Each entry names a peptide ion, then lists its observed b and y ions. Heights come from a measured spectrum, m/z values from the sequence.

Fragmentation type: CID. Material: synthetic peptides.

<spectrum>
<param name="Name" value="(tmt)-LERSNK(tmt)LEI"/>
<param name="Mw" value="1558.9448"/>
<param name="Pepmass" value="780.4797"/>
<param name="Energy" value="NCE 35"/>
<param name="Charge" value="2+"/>
<MZ>343.254 472.297 544.835 593.869 609.356 628.398 650.411 715.430 731.486 829.473 845.529 932.561 1088.662 1217.705</MZ>
<i>2 5 17 10 16 5 27 100 5 3 2 6 3 2</i>
<annotation>"b1" "b2" "y7^2+" "b6^2+" "y8^2+" "b3" "b7^2+" "b4" "y4" "b5" "y5" "y6" "y7" "y8"</annotation>
</spectrum>

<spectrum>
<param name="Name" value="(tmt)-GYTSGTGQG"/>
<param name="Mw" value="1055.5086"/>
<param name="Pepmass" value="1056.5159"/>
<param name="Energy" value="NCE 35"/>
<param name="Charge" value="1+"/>
<MZ>450.255 506.221 551.303 607.268 638.335 695.356 770.332 796.404 853.425 981.484</MZ>
<i>20 2 29 2 31 27 3 49 32 100</i>
<annotation>"b2" "y6" "b3" "y7" "b4" "b5" "y8" "b6" "b7" "b8"</annotation>
</spectrum>

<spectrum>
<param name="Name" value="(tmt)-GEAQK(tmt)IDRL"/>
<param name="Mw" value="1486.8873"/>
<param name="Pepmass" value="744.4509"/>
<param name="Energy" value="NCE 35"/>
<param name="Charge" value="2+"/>
<MZ>287.192 288.203 403.230 416.234 486.798 487.271 516.314 536.837 543.340 600.853 601.359 615.330 678.904 873.572 972.588 1001.630 1072.668 1085.672 1200.699 1201.710</MZ>
<i>3 50 3 16 2 7 3 25 5 68 9 6 100 5 7 3 16 6 95 64</i>
<annotation>"b1" "y2" "y3" "b2" "b5^2+" "b3" "y4" "y7^2+" "b6^2+" "b7^2+" "y8^2+" "b4" "b8^2+" "y5" "b5" "y6" "y7" "b6" "b7" "y8"</annotation>
</spectrum>

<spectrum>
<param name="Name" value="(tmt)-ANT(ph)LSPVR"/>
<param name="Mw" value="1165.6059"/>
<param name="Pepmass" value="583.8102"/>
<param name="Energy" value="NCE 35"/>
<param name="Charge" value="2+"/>
<MZ>175.119 229.640 274.187 286.182 301.207 371.240 376.689 415.250 433.710 458.272 571.356 596.264 709.348 752.370 796.380 866.413 893.433 992.502</MZ>
<i>16 15 2 1 7 64 19 7 9 45 100 4 3 2 26 3 4 16</i>
<annotation>"y1" "y4^2+" "y2" "y5^2+" "b1" "y3" "y6^2+" "b2" "y7^2+" "y4" "y5" "b3" "b4" "y6" "b5" "y7" "b6" "b7"</annotation>
</spectrum>

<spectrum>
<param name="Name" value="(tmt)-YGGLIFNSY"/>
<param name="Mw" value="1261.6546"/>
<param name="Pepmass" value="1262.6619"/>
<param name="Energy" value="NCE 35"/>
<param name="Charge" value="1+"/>
<MZ>393.234 450.255 507.276 620.361 733.445 870.436 880.513 994.556 1081.588</MZ>
<i>9 9 36 90 100 2 68 78 55</i>
<annotation>"b1" "b2" "b3" "b4" "b5" "y8" "b6" "b7" "b8"</annotation>
</spectrum>

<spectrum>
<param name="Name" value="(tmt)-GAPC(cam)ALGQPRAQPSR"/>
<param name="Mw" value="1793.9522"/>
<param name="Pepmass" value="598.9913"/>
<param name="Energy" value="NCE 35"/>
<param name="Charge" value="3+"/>
<MZ>175.119 262.151 287.192 358.229 359.204 406.230 455.282 470.260 487.262 498.770 555.312 558.299 590.831 615.312 619.337 654.856 670.846 686.349 714.401 718.885 719.373 754.891 767.411 799.433 810.928 811.453 856.455 984.513</MZ>
<i>8 2 10 26 16 10 4 6 16 6 20 32 40 14 10 16 10 56 8 36 100 20 6 18 56 68 10 14</i>
<annotation>"y1" "y2" "b1" "b2" "y3" "y7^2+" "b3" "y8^2+" "y4" "y9^2+" "y10^2+" "y5" "y11^2+" "b4" "b10^2+" "b11^2+" "y12^2+" "b5" "y6" "b12^2+" "y13^2+" "y14^2+" "b13^2+" "b6" "b14^2+" "y7" "b7" "b8"</annotation>
</spectrum>

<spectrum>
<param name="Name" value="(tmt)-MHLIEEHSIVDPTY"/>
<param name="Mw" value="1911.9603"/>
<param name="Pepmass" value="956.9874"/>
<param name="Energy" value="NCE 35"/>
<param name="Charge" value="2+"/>
<MZ>361.211 380.182 495.209 498.270 560.295 595.272 603.811 611.354 651.814 660.353 707.361 708.356 709.887 724.438 767.400 776.886 794.393 815.927 853.480 866.451 931.452 982.523 1060.495 1119.582 1189.537 1206.614 1302.621 1319.698 1418.766 1533.793</MZ>
<i>1 8 3 3 7 20 16 4 21 10 1 1 14 5 100 4 2 2 12 16 3 11 1 6 2 3 3 4 11 23</i>
<annotation>"b1" "y3" "y4" "b2" "b7^2+" "y10^2+" "b8^2+" "b3" "y11^2+" "b9^2+" "y6" "y12^2+" "b10^2+" "b4" "b11^2+" "y13^2+" "y7" "b12^2+" "b5" "b13^2+" "y8" "b6" "y9" "b7" "y10" "b8" "y11" "b9" "b10" "b11"</annotation>
</spectrum>

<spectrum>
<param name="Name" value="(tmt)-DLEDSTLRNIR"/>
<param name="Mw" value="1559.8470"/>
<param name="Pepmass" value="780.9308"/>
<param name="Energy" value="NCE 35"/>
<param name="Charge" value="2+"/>
<MZ>345.197 402.246 430.259 458.281 487.773 580.311 587.324 608.836 637.333 671.431 693.875 702.351 859.511 890.430 974.538 1003.515 1159.616 1216.664 1273.659 1386.743</MZ>
<i>9 3 9 3 5 2 13 76 2 2 13 100 46 1 8 2 1 5 2 4</i>
<annotation>"b1" "y3" "y7^2+" "b2" "y8^2+" "b8^2+" "b3" "y10^2+" "b9^2+" "y5" "b10^2+" "b4" "y7" "b6" "y8" "b7" "b8" "y10" "b9" "b10"</annotation>
</spectrum>

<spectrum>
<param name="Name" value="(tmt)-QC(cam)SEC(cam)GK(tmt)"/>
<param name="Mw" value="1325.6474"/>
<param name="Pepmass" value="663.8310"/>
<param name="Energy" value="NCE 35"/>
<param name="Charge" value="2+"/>
<MZ>358.229 361.689 376.276 405.205 433.297 485.220 518.259 593.328 605.291 722.370 734.334 809.402 894.365 951.386 969.433</MZ>
<i>64 5 37 4 37 9 39 79 29 24 62 39 18 13 100</i>
<annotation>"b1" "y4^2+" "y1" "y5^2+" "y2" "y6^2+" "b2" "y3" "b3" "y4" "b4" "y5" "b5" "b6" "y6"</annotation>
</spectrum>